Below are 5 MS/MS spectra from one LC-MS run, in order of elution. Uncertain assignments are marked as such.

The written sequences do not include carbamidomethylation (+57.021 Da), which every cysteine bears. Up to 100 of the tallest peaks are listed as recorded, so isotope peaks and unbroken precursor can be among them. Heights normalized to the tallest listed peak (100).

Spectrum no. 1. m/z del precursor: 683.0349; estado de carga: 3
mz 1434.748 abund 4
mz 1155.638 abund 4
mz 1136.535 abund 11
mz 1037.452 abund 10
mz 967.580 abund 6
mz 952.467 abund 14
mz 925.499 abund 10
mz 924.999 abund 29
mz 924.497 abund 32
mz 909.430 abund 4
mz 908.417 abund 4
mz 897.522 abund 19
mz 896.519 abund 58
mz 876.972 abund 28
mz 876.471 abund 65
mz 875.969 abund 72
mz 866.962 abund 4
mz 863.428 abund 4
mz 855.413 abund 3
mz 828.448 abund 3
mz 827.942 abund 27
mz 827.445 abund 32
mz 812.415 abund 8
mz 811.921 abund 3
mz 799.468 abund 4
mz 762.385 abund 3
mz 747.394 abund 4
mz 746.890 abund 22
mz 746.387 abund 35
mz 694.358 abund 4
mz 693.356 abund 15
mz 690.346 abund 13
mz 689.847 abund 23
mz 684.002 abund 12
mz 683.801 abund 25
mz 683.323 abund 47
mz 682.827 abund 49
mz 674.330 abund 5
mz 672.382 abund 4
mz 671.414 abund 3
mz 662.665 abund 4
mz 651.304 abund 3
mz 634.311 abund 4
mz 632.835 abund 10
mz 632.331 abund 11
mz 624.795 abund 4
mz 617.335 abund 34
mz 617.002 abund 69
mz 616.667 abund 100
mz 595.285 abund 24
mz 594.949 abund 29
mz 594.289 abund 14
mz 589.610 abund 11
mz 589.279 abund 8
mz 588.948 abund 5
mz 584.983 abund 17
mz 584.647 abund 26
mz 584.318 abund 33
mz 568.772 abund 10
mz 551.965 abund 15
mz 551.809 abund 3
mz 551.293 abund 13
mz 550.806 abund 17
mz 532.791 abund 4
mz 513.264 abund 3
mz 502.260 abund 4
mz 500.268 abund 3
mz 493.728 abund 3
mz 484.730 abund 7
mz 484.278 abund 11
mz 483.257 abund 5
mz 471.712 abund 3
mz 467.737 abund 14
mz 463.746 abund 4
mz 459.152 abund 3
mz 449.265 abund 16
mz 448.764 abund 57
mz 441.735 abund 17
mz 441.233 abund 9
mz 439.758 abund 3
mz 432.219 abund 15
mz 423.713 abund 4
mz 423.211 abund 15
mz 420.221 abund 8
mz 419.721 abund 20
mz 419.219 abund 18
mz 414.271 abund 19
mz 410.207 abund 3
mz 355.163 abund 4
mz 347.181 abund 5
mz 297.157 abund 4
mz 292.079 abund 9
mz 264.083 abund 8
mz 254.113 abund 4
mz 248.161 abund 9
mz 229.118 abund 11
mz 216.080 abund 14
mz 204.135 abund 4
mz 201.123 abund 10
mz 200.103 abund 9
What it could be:
1) AGAPPPSGSAVSTAPQQ(+0.98)KPIGK	fairly high, 85%
2) AGAPPPSGSAVSTAPQ(+0.98)QKPIGK	very low, 10%
Monoisotopic mass: 2046.0746 Da | Organism: Homo sapiens
Ions assigned for the first candidate: b3 at 200.103, y2 at 204.135, b4 at 297.157, internal-PQQ(+0.98) at 355.163, y4 at 414.271, y8^2+ at 448.764, y8^2+ iso1 at 449.265, internal-PQQ(+0.98)K at 483.257, y9^2+ at 484.278, y19^3+ at 616.667, y19^3+ iso1 at 617.002, y19^3+ iso2 at 617.335, y6 at 671.414, y7 at 799.468, y17^2+ at 827.445, y17^2+ iso1 at 827.942, y17^2+ iso2 at 828.448, y18-H2O^2+ at 866.962, y18^2+ at 875.969, y18^2+ iso1 at 876.471, y18^2+ iso2 at 876.972, y8 at 896.519, y8 iso1 at 897.522, y19^2+ at 924.497, y19^2+ iso1 at 924.999, y19^2+ iso2 at 925.499, y11 at 1155.638

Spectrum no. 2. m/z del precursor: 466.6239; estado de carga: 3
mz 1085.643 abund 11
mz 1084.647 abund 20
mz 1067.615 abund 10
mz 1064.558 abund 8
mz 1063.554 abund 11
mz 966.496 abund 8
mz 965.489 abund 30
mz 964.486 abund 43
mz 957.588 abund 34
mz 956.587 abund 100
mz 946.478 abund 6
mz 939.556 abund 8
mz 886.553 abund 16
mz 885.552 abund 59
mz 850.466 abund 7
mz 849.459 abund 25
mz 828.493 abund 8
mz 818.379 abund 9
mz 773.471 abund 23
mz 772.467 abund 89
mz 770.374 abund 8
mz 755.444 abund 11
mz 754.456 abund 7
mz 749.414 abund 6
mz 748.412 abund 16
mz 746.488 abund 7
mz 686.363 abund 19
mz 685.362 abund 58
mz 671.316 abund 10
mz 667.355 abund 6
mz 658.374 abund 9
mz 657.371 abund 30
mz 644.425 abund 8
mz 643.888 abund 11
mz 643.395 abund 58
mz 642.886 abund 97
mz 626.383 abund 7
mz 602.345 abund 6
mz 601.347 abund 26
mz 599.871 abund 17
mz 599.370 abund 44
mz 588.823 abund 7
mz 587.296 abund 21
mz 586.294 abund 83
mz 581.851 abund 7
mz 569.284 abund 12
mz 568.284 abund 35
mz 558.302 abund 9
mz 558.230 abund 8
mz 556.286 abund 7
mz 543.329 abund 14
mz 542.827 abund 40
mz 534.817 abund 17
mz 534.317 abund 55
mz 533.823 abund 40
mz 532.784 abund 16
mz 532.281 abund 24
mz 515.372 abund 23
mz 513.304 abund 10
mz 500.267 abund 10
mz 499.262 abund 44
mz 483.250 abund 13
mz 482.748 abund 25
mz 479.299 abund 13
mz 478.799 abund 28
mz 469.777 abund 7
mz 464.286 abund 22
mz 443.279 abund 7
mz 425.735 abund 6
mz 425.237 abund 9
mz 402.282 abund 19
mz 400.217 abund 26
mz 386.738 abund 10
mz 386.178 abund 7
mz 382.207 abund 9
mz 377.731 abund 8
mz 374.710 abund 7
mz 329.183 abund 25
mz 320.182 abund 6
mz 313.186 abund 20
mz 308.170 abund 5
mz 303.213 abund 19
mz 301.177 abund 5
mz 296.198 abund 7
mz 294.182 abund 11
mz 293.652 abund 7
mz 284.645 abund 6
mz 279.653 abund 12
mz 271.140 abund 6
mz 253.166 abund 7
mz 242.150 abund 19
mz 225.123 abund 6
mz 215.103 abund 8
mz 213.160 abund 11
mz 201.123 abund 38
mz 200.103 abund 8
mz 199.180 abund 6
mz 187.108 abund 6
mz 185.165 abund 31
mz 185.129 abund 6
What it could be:
1) ISLQAIQ(+0.98)QLVRK	medium, 80%
2) ISLQAIQQ(+0.98)LVRK	very low, 15%
Organism: Homo sapiens
Ions assigned for the first candidate: internal-AI at 185.129, internal-LV-CO at 185.165, internal-QA at 200.103, b2 at 201.123, internal-LV at 213.160, internal-LQ at 242.150, b3-H2O at 296.198, y2 at 303.213, internal-LQA at 313.186, internal-SLQ at 329.183, y6^2+ at 386.738, internal-SLQA at 400.217, y3 at 402.282, b4-NH3 at 425.237, y7^2+ at 443.279, y8^2+ at 478.799, y8^2+ iso1 at 479.299, b5 at 513.304, y4 at 515.372, y9-NH3^2+ at 534.317, y9-NH3^2+ iso1 at 534.817, y9^2+ at 542.827, y9^2+ iso1 at 543.329, y10^2+ at 599.370, y10^2+ iso1 at 599.871, b6 at 626.383, y11^2+ at 642.886, y6 at 772.467, y6 iso1 at 773.471, y7 at 885.552, y7 iso1 at 886.553, y8-NH3 at 939.556, y8 at 956.587, y8 iso1 at 957.588, y9-NH3 at 1067.615, y9 at 1084.647, y9 iso1 at 1085.643

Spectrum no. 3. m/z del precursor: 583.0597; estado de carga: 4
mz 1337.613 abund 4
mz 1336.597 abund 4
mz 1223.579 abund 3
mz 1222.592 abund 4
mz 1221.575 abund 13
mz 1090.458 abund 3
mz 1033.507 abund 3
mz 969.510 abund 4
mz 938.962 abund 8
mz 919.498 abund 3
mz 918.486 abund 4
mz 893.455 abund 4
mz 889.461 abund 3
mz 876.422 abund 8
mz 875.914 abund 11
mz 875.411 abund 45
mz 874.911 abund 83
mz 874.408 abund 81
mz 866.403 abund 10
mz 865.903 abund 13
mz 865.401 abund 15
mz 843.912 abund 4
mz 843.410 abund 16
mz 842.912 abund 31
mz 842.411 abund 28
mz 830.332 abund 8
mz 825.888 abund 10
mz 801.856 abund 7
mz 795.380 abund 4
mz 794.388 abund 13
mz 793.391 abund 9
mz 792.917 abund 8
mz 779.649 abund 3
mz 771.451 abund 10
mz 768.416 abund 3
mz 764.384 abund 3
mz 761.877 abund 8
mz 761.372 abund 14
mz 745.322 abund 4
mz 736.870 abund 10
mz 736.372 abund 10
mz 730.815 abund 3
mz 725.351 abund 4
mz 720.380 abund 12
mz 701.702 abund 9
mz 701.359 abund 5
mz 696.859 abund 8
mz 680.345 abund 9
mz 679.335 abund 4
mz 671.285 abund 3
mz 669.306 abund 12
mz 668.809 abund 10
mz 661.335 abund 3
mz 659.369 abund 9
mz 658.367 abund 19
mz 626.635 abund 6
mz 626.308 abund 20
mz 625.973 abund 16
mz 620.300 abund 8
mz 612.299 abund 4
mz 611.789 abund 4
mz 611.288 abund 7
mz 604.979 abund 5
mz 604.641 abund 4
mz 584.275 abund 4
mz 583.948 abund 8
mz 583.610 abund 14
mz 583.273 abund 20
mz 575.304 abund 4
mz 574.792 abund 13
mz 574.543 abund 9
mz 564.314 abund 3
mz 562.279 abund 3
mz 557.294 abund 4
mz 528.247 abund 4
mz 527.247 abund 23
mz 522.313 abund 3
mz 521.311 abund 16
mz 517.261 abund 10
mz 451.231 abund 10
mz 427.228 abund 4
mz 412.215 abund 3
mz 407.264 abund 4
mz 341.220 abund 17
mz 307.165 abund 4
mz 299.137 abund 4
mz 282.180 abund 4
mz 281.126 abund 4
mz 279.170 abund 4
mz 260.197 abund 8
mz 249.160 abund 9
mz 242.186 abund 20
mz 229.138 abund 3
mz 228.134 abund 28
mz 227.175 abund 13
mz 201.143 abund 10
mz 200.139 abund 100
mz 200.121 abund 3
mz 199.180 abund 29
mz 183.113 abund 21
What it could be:
1) NLILKPGGSLDGMDM(+15.99)LHNFLK	high, 99%
Monoisotopic mass: 2328.1970 Da | Organism: Homo sapiens
Ions assigned: internal-LI-CO at 199.180, a2 at 200.139, a2 iso1 at 201.143, internal-LI at 227.175, b2 at 228.134, b2 iso1 at 229.138, y2-H2O at 242.186, y2 at 260.197, internal-PGGS at 299.137, b3 at 341.220, y3 at 407.264, y7-NH3^2+ at 451.231, y8^2+ at 517.261, y4 at 521.311, y4 iso1 at 522.313, internal-PGGSLD at 527.247, internal-PGGSLD iso1 at 528.247, y10^2+ at 611.288, y10^2+ iso1 at 611.789, y17^3+ at 625.973, y17^3+ iso1 at 626.308, y5 at 658.367, y5 iso1 at 659.369, y11^2+ at 668.809, y11^2+ iso1 at 669.306, y19^3+ at 701.359, y12^2+ at 725.351, y6 at 771.451, y15^2+ at 825.888, y16-CH4SO^2+ at 842.411, y16-CH4SO^2+ iso1 at 842.912, y16-CH4SO^2+ iso2 at 843.410, y16-CH4SO^2+ iso3 at 843.912, y16-H2O^2+ at 865.401, y16-H2O^2+ iso1 at 865.903, y16-H2O^2+ iso2 at 866.403, y16^2+ at 874.408, y16^2+ iso1 at 874.911, y16^2+ iso2 at 875.411, y16^2+ iso3 at 875.914, y7 at 918.486, y7 iso1 at 919.498, y8-CH4SO at 969.510, y8 at 1033.507, y10 at 1221.575, y11 at 1336.597

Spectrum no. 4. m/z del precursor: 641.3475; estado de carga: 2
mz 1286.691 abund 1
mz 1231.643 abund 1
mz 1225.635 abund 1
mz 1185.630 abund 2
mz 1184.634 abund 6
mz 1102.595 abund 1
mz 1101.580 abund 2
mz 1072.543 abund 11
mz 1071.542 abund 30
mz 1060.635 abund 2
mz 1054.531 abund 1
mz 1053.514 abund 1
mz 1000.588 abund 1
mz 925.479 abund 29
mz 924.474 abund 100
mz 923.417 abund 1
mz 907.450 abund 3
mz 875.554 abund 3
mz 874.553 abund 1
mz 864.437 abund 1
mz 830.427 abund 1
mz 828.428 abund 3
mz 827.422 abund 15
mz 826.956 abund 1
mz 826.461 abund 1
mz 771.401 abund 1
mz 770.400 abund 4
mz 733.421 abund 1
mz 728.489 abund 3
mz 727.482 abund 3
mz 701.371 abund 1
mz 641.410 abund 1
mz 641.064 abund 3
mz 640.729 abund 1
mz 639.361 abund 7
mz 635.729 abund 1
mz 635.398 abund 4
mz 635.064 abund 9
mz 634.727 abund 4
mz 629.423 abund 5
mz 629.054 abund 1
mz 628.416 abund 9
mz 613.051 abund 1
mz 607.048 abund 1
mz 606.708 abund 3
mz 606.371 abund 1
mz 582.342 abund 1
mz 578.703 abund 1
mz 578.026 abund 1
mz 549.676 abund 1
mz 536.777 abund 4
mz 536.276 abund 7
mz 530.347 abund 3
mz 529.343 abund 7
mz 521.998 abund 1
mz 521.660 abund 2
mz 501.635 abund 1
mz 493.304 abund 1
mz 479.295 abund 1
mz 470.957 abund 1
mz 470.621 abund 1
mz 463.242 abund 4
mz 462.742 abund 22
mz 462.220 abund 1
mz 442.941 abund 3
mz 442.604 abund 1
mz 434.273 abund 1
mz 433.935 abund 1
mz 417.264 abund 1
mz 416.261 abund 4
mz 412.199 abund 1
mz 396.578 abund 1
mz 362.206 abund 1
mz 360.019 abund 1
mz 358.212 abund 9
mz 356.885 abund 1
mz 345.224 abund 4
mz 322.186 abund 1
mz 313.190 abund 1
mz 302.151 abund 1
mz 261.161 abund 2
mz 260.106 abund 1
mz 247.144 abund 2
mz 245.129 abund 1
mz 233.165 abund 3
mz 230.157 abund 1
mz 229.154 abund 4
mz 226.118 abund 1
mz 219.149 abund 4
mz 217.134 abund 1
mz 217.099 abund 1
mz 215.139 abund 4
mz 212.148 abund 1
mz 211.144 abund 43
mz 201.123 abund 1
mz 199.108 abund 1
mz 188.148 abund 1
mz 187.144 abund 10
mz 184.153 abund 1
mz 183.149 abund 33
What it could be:
1) PLFPGMGFIFR	high, 99%
Monoisotopic mass: 1280.6740 Da | Organism: Homo sapiens
Ions assigned: a2 at 183.149, a2 iso1 at 184.153, b2 at 211.144, b2 iso1 at 212.148, internal-FP-CO at 217.134, internal-LF-CO at 233.165, internal-FP at 245.129, internal-LF at 261.161, internal-FPG at 302.151, y2 at 322.186, b3 at 358.212, y3-H2O at 417.264, y8^2+ at 462.742, y8^2+ iso1 at 463.242, y9^2+ at 536.276, y9^2+ iso1 at 536.777, y4 at 582.342, y5 at 639.361, y6 at 770.400, y6 iso1 at 771.401, y7 at 827.422, y7 iso1 at 828.428, y8-NH3 at 907.450, y8 at 924.474, y8 iso1 at 925.479, y9 at 1071.542, y9 iso1 at 1072.543, y10 at 1184.634, y10 iso1 at 1185.630

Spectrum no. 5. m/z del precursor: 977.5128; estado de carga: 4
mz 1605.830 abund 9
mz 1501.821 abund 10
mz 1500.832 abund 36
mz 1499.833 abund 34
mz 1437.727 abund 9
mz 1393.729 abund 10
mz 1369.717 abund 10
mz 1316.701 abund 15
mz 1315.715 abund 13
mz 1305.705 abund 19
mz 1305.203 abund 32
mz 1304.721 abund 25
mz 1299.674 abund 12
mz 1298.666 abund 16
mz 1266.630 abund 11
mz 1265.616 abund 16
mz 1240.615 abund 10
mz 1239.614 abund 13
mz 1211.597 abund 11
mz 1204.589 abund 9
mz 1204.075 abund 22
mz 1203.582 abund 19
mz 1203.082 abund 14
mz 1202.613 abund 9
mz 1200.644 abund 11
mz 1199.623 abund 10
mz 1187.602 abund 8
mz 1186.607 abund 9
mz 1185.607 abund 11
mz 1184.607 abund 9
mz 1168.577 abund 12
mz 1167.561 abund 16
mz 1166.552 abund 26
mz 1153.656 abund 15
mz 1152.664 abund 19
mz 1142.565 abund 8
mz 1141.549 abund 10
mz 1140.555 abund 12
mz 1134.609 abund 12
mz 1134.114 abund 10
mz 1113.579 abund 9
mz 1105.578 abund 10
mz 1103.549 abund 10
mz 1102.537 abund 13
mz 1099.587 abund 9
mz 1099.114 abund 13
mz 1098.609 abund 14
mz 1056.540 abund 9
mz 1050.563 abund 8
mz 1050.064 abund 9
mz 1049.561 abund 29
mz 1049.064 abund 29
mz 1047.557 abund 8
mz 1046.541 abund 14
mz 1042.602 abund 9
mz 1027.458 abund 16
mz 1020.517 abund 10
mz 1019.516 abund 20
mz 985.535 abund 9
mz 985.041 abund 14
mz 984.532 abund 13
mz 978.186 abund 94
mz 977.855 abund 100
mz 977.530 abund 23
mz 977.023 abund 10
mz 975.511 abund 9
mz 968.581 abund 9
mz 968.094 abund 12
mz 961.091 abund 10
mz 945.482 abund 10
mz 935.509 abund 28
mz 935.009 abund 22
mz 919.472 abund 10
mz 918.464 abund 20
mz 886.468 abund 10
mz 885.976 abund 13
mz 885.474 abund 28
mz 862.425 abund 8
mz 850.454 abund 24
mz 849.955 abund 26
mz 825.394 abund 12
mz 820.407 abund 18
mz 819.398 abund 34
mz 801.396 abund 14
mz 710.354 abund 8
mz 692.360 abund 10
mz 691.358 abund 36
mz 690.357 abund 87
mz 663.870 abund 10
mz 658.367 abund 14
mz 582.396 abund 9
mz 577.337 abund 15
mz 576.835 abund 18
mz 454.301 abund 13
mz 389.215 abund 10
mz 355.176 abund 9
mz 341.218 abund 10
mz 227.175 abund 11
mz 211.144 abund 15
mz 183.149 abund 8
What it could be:
1) QALANATLCILEPIMAVEVVAPNEFQGQVIAGINRR isolated at M+1	low, 60%
2) Q(+0.98)ALANATLCILEPIMAVEVVAPNEFQGQVIAGINRR	very low, 25%
3) QALAN(+0.98)ATLCILEPIMAVEVVAPNEFQGQVIAGINRR	very low, 5%
Organism: Homo sapiens
Ions assigned for the first candidate: y15^2+ at 849.955, y15^2+ iso1 at 850.454, y16^2+ at 885.474, y16^2+ iso1 at 885.976, y17^2+ at 935.009, y17^2+ iso1 at 935.509, y18^2+ at 984.532, y18^2+ iso1 at 985.041, y18^2+ iso2 at 985.535, y19^2+ at 1049.064, y19^2+ iso1 at 1049.561, y19^2+ iso2 at 1050.064, y19^2+ iso3 at 1050.563, b10 at 1056.540, y20^2+ at 1098.609, y20^2+ iso1 at 1099.114, y21^2+ at 1134.114, y21^2+ iso1 at 1134.609, y22^2+ at 1199.623, b12 at 1298.666, b12 iso1 at 1299.674, y24^2+ at 1304.721

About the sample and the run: The specimen is from Homo sapiens. Recorded for this sample: run type: fraction series; material: cell lysate tryptic digest; method: 2D SCX-RP UHPLC-MS/MS, long gradients; fraction: SCX 100 mM salt step. Digestion: trypsin. MS2 fragmentation method: HCD.